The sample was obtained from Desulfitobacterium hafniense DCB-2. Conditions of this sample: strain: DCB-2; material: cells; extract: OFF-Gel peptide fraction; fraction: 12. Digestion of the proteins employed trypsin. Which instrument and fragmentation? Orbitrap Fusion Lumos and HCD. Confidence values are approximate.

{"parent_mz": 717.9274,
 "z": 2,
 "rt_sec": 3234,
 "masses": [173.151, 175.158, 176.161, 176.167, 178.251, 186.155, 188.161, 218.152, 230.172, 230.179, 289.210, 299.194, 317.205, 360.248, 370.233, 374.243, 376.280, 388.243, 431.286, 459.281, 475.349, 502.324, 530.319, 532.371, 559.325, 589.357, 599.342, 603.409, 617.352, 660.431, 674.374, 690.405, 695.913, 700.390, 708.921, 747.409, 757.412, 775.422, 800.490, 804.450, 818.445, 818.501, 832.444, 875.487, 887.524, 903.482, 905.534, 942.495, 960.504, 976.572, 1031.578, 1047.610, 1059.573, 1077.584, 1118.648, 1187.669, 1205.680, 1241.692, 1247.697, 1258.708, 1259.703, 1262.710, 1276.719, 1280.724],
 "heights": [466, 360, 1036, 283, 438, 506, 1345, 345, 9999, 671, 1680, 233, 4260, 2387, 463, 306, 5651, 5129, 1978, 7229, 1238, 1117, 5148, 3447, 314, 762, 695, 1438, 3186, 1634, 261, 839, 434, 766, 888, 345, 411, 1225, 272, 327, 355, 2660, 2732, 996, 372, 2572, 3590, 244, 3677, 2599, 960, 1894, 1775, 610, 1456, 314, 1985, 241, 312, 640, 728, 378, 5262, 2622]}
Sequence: [TMT6plex]-SAAASTGGAGVK[TMT6plex] 0.99
PTMs: a TMT 6/10/11-plex tag on the N-terminus and a TMT 6/10/11-plex tag on K12
Molecular formula: C55[13C]8H109N15[15N]2O20
Calculated mass: 1433.8244 Da
Precursor mass error: +11.0 ppm
Explained intensity: 80%
Bonds covered: 10 of 11
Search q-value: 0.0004
From protein: Dinitrogenase iron-molybdenum cofactor biosynthesis protein (Dhaf_1982, B8FRA7)
Protein positions: 42-53
Taxon: Desulfitobacterium hafniense
Measured neutral mass: 1433.840 Da
Fragment annotation: whole tag at 230.172 | b3 at 459.281 | y1 at 376.280 | b4 at 530.319 | b2 at 388.243 | b1 at 317.205 | b10 at 960.504 | y8 at 905.534 | y3 at 532.371 | b5 at 617.352 | b8 at 832.444 | y7 at 818.501 | y9 at 976.572 | b9 at 903.482 | a2 at 360.248 | a3 at 431.286 | y10 at 1047.610 | b11 at 1059.573 | a1 at 289.210 | y5 at 660.431 | y11 at 1118.648 | y4 at 603.409 | y2 at 475.349 | b7 at 775.422 | a4 at 502.324 | a9 at 875.487 | a11 at 1031.578 | prec-H2O++ at 708.921 | b6-H2O at 700.390 | a5 at 589.357 | b5-H2O at 599.342 | b2-H2O at 370.233 | b7-H2O at 757.412 | y8-H2O at 887.524 | a8 at 804.450 | y7-H2O at 800.490 | b10-H2O at 942.495